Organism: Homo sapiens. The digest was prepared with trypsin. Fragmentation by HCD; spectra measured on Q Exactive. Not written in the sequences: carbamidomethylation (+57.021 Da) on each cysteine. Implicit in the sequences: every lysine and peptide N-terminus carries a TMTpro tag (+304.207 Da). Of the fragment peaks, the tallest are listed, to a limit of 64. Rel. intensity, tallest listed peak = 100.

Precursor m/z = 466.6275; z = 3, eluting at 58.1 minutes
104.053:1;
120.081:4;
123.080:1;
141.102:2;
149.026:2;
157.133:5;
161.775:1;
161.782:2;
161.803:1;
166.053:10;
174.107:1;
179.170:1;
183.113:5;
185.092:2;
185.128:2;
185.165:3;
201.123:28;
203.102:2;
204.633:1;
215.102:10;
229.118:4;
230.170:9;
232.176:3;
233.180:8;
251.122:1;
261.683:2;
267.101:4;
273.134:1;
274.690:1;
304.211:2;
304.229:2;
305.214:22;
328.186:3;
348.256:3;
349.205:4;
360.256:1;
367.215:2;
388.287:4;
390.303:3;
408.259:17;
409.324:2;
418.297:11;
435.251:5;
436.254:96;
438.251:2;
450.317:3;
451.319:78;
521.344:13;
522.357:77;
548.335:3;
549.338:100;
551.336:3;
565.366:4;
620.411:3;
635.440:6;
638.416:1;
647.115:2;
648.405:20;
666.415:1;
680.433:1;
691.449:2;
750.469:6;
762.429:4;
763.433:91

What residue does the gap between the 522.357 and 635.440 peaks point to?
The match is leucine or isoleucine (L/I): gap 113.083, residue mass 113.084.

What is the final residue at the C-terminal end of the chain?
K, lysine.

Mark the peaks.
549.338: b2
436.254: b1
763.433: b4
451.319: y1
522.357: y2
201.123: int(DL-CO)
305.214: intact tag
648.405: b3
408.259: a1
521.344: a2
215.102: int(VD)
635.440: y3
750.469: y4
157.133: int(LA-CO)
229.118: int(DL)
620.411: a3
328.186: int(LVD)
185.128: int(LA)
261.683: y2(2+)
104.053: imm M

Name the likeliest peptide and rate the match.
MLVDLAK, high

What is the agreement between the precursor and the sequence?
-0.2 ppm, based on a calculated m/z of 466.6276.

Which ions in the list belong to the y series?
y1, y2, y3 and y4.